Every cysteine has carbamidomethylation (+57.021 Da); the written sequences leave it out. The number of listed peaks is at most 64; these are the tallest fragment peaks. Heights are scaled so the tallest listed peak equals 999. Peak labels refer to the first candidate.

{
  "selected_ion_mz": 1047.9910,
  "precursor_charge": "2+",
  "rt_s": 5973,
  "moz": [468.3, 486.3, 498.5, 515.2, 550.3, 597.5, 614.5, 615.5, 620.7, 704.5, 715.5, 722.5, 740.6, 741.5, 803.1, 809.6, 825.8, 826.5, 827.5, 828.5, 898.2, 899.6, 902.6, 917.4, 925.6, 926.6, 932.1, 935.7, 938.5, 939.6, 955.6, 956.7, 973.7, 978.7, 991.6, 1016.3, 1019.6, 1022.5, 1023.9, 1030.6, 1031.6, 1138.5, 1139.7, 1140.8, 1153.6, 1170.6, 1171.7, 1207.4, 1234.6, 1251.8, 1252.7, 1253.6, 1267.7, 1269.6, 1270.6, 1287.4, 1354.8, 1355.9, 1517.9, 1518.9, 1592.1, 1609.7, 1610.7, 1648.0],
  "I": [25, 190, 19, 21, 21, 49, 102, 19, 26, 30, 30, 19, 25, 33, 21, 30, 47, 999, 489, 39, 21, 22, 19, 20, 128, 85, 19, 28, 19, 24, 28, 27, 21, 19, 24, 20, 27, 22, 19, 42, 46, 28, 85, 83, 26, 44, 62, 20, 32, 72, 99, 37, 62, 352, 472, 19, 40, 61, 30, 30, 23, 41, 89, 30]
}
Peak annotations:
y4	486.3
y5 +Q	614.5
y7 +PD	826.5
y8 +V	925.6
y10 +VD	1139.7
y11 +Q	1267.7
y12 +S	1354.8
y13 +Y	1517.9
y17++	1019.6
b6	741.5
b10	1170.6
b11 +V	1269.6
b14 +PDQ	1609.7
y5-NH3	597.5
b8-H2O	938.5
b8-NH3	939.6
b10-NH3	1153.6
b11-NH3	1252.7
a5	550.3
y5 M+1	615.5
y7 M+1	827.5
y8 M+1	926.6
b11-NH3 M+1	1253.6
y13 M+1	1518.9
Best hit: GYDIEYSQVDVPDQPSFK[+8.0142] - 0.99
Molecular formula: C88[13C]6H135N19[15N]2O33; Calculated mass: 2093.9673 Da; Precursor error: +0.1 ppm; Share of listed intensity explained: 64%; Bonds covered: 9 of 17; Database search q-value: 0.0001; From protein: ATP synthase gamma chain (atpG, A6QIU8); Measured neutral mass: 2093.967 Da

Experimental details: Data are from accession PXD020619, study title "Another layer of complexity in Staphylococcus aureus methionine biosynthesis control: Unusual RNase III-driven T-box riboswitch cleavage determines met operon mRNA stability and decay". The material is from Staphylococcus aureus subsp. aureus str. Newman. Proteolytic enzyme: trypsin. The data were collected using CID fragmentation. Fragment tolerance: 0.5 m/z.